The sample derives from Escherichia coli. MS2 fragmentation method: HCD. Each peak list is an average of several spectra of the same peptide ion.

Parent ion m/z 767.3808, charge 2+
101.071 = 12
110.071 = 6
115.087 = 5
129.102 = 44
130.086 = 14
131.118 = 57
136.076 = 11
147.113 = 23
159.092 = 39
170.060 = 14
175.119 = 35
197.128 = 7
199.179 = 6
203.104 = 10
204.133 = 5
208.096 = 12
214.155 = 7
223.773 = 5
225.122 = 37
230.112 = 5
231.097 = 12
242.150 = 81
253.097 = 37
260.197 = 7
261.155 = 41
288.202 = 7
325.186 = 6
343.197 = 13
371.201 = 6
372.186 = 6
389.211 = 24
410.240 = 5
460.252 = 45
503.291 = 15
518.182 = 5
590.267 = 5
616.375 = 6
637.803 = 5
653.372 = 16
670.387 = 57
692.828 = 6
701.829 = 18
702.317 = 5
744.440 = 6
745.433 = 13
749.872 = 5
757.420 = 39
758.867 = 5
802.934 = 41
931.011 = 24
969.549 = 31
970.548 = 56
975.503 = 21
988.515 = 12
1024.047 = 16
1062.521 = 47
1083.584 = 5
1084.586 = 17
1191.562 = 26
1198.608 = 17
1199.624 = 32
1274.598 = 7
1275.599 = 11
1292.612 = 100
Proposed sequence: IQTESW[+31.9898]SPLAQGGK - high, 99%
PTMs: dioxidation on W6; Chemical formula: C66H104N18O24; Monoisotopic mass: 1532.7471 Da; Explained intensity: 56%; Cleavages seen: 10 of 13; Protein: Methylglyoxal reductase DkgA (dkgA, Q46857); Position in protein: 181-194; Protein's organism: Escherichia coli
Fragment ions: 147.113 = y1; 204.133 = y2; 261.155 = y3; 389.211 = y4; 460.252 = y5; 670.387 = y7; 757.420 = y8; 1062.521 = y10; 1191.562 = y11; 1292.612 = y12; 242.150 = b2; 343.197 = b3; 129.102 = y1-H2O; 130.086 = y1-NH3; 371.201 = y4-H2O; 372.186 = y4-NH3; 1274.598 = y12-H2O; 637.803 = y12-H2O++; 701.829 = y13-H2O++; 225.122 = b2-NH3; 325.186 = b3-H2O; 214.155 = a2; 758.867 = precursor-NH3++; 203.104 = int(TE-CO); 230.112 = int(QT); 231.097 = int(TE); 410.240 = int(PLAQ); 101.071 = imm Q; 159.092 = imm W